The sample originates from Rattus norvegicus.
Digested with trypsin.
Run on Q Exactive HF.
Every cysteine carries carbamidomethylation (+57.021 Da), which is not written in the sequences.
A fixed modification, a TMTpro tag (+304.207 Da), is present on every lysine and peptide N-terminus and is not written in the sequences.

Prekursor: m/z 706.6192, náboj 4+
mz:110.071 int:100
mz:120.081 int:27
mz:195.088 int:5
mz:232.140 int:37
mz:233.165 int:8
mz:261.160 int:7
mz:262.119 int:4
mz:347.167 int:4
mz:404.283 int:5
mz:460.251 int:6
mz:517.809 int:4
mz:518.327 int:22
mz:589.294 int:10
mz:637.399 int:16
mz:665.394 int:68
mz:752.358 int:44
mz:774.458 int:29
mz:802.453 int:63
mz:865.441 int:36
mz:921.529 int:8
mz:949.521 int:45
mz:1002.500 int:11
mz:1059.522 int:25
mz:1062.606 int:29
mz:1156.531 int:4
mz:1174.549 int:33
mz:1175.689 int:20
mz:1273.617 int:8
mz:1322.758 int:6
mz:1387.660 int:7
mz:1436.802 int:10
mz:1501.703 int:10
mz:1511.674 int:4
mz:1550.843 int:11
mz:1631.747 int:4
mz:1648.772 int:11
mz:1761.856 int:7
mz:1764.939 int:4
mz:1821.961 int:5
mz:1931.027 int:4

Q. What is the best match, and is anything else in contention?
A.
  VNFHFILFNNVDGHLYELDGR: 99%

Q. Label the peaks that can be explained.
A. immonium H at 110.07 | immonium F at 120.08 | internal GH at 195.09 | y2 at 232.14 | internal FI-CO at 233.17 | internal FI at 261.16 | internal NF at 262.12 | y3 at 347.17 | b1 at 404.28 | y4 at 460.25 | b2 at 518.33 | y5 at 589.29 | a3 at 637.40 | b3 at 665.39 | y6 at 752.36 | a4 at 774.46 | b4 at 802.45 | y7 at 865.44 | a5 at 921.53 | b5 at 949.52 | y8 at 1002.50 | y9 at 1059.52 | b6 at 1062.61 | y10-H2O at 1156.53 | y10 at 1174.55 | b7 at 1175.69 | y11 at 1273.62 | b8 at 1322.76 | y12 at 1387.66 | b9 at 1436.80 | y13 at 1501.70 | b10 at 1550.84 | y14-NH3 at 1631.75 | y14 at 1648.77 | y15 at 1761.86 | b12 at 1764.94 | b13 at 1821.96

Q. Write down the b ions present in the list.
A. b1, b2, b3, b4, b5, b6, b7, b8, b9, b10, b12 and b13.

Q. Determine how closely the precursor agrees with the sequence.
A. Since the calculated m/z is 706.6189, the error works out to +0.4 ppm.

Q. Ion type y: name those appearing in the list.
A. y2, y3, y4, y5, y6, y7, y8, y9, y10, y11, y12, y13, y14 and y15.